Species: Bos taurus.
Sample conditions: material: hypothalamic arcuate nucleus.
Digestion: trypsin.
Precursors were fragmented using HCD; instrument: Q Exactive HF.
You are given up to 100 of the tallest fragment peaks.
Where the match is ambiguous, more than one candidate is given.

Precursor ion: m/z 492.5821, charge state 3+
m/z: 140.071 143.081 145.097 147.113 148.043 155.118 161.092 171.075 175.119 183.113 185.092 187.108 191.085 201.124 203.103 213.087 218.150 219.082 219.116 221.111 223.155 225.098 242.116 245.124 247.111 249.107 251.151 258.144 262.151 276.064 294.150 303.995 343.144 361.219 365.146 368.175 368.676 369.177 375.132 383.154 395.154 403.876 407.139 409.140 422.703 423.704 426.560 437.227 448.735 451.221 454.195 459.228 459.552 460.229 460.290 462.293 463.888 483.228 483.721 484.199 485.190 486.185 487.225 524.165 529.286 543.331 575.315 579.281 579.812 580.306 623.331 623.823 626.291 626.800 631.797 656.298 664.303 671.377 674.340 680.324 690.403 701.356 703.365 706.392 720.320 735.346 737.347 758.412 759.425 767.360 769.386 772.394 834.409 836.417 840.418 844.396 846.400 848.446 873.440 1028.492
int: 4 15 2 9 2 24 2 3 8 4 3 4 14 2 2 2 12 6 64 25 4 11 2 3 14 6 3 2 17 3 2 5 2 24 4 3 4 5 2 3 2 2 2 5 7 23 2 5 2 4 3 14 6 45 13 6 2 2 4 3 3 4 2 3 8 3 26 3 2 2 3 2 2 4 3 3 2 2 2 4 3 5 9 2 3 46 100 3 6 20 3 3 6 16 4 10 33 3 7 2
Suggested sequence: ETSTALTAPRDDAK, probability 90%
Molecular formula: C60H102N18O25 | Calculated monoisotopic mass: 1474.7264 Da | Mass error: -1.3 ppm | Share of listed intensity explained: 7% | Backbone bonds with an ion: 8 of 13 | Source protein: Plectin (PLEC, A0A3Q1MRS3) | Residues: 3331-3344 | Precursor neutral mass: 1474.724 Da | Order taken from the database: E1-T2, A5-L6, P9-D12
Peak annotations:
147.113	y1
201.124	y2-NH3
203.103	a2
213.087	b2-H2O
218.150	y2
437.227	y8 2+
529.286	y10 2+
579.812	y11 2+
623.331	y12 2+
701.356	y6
772.394	y7
873.440	y8
Probable co-eluting peptide: M(+15.99)VC(+57.02)DVVSR [z=2] - y1 175.119, b2 247.111, y2 262.151, y3 361.219, b3 407.139, y4 460.290, y5 575.315, y6 735.346, y7 834.409